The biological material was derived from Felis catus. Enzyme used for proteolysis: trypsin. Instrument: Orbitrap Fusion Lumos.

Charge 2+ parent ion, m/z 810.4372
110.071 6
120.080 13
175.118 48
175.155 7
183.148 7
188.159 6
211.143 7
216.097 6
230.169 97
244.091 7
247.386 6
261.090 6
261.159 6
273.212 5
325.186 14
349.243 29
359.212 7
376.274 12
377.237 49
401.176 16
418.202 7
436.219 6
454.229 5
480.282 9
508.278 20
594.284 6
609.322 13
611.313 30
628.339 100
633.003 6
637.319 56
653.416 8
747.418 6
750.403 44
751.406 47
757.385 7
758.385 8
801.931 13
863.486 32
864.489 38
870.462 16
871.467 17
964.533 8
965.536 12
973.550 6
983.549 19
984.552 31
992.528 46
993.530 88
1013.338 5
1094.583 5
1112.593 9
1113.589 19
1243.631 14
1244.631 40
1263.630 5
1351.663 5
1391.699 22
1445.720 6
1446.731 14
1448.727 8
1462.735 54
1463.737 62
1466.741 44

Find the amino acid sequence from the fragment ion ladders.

Precursor m/z 810.4372 at 2+ works out to 1618.860 Da neutral mass.

Beginning at water plus a proton (19.018), read the y ions from the C-terminus:
y1 175.118: +156.100 = R
y3 418.202: +243.084 = maybe D + Q, or E + N, or G + W; order not shown
y5 628.339: +210.137 = maybe L/I + P; order not shown
y6 757.385: +129.046 = E
y7 870.462: +113.077 = L/I
y8 983.549: +113.087 = L/I
y9 1112.593: +129.044 = E
y10 1243.631: +131.038 = M
Last y -> MH+ (whole peptide): 376.24 = F with the terminal +229.16

Start at 1.007 (a proton) and follow the b series from the N-terminus:
b1 377.237: +376.230 = F with the terminal +229.16
b2 508.278: +131.041 = M
b3 637.319: +129.041 = E
b4 750.403: +113.084 = L/I
b5 863.486: +113.083 = L/I
b6 992.528: +129.042 = E

What the steps support is [TMT6plex]-FMELLE(210.137 Da)(243.084 Da)R; they leave the rest open. Read L as L or I.

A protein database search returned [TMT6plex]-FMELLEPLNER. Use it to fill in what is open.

210.137: PL, 210.137 by calculation
243.084: NE, 243.086 by calculation
The whole peptide comes to 1618.859 Da, against 1618.860 measured.

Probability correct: 99%
What each peak is:
mz,ion
175.12,y1
418.20,y3
628.34,y5
757.39,y6
870.46,y7
983.55,y8
1112.59,y9
1243.63,y10
377.24,b1
508.28,b2
637.32,b3
750.40,b4
863.49,b5
992.53,b6
401.18,y3-NH3
611.31,y5-NH3
965.54,y8-H2O
1094.58,y9-H2O
349.24,a1
480.28,a2
609.32,a3
964.53,a6
183.15,internal-PL-CO
211.14,internal-PL
216.10,internal-NE-CO
244.09,internal-NE
261.09,internal-ME
325.19,internal-PLN
454.23,internal-EPLN
120.08,imm F
230.17,whole tag
871.47,y7 iso1